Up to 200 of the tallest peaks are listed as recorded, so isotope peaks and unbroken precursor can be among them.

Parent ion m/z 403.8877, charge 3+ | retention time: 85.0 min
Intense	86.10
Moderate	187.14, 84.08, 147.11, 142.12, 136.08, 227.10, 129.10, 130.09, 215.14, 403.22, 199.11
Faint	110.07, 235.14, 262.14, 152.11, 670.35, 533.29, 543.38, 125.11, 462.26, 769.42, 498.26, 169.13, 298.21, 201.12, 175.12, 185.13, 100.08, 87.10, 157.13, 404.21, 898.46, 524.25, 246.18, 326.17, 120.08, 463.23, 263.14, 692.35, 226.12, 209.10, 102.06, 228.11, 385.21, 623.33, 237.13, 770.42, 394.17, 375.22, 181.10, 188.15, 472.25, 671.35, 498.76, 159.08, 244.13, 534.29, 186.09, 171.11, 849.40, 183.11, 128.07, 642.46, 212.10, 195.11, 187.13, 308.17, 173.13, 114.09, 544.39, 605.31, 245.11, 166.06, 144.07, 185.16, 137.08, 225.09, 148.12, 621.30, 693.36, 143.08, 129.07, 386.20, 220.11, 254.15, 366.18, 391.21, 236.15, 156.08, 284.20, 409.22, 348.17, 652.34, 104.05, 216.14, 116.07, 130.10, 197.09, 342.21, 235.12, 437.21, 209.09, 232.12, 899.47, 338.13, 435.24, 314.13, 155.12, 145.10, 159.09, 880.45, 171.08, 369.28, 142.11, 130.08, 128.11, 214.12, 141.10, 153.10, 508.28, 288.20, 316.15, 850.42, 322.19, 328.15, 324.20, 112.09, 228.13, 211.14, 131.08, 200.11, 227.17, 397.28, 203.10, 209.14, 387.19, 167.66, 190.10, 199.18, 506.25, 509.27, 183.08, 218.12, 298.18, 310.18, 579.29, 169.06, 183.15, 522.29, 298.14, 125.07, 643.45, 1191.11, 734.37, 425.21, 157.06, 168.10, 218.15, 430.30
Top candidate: LTPEVHASLDK (confident)
Mods: none
Molecular formula: C53H88N14O18
Theoretical neutral mass: 1208.6401 Da
Error: +1.0 ppm
Explained intensity: 65%
Backbone bonds with an ion: 9 of 10
Precursor neutral mass: 1208.641 Da
Termini: one end was not made by the enzyme
Stretches of unproven order: L1-T2
Ion assignments:
| m/z | ion |
|---|---|
| 86.10 | Imm-L/I |
| 187.14 | a2 |
| 84.08 | Imm-K-NH3 |
| 147.11 | y1 |
| 227.10 | PE internal |
| 129.10 | y1-H2O |
| 130.09 | y1-NH3 |
| 215.14 | b2 |
| 199.11 | TP internal |
| 110.07 | Imm-H |
| 262.14 | y2 |
| 670.35 | y6 |
| 533.29 | y5 |
| 462.26 | y4 |
| 769.42 | y7 |
| 498.26 | y9(2+) |
| 201.12 | SL internal |
| 87.10 | Imm-L/I iso1 |
| 898.46 | y8 |
| 326.17 | PEV internal |
| 463.23 | PEVH internal |
| 209.10 | HA internal |
| 102.06 | Imm-E |
| 228.11 | PE internal iso1 |
| 385.21 | y7(2+) |
| 237.13 | VH internal |
| 770.42 | y7 iso1 |
| 375.22 | y3 |
| 181.10 | TP-H2O internal |
| 188.15 | a2 iso1 |
| 671.35 | y6 iso1 |
| 498.76 | y9(2+) iso1 |
| 159.08 | AS internal |
| 244.13 | y2-H2O |
| 534.29 | y5 iso1 |
| 171.11 | TP-CO internal |
| 183.11 | SL-H2O internal |
| 308.17 | VHA internal |
| 173.13 | SL-CO internal |
| 245.11 | y2-NH3 |
| 148.12 | y1 iso1 |
| 621.30 | PEVHAS internal |
| 366.18 | EVH internal |
| 284.20 | a3 |
| 409.22 | HASL internal |
| 348.17 | EVH-H2O internal |
| 652.34 | y6-H2O |
| 216.14 | b2 iso1 |
| 130.10 | y1-H2O iso1 |
| 437.21 | EVHA internal |
| 899.47 | y8 iso1 |
| 880.45 | y8-H2O |
| 316.15 | SLD internal |
| 328.15 | TPE internal |
| 131.08 | AS-CO internal |
| 200.11 | TP internal iso1 |
| 209.14 | VH-CO internal |
| 387.19 | ASLD internal |
| 522.29 | b5-H2O |
| 298.14 | SLD-H2O internal |

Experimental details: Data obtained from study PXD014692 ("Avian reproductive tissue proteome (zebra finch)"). Species of origin: Taeniopygia guttata. Sample conditions: run type: fraction series; extract: RIPA buffer protein extract, SDS-PAGE in-gel tryptic digest. Digestion: trypsin. Acquisition details: instrument Q Exactive, fragmentation HCD.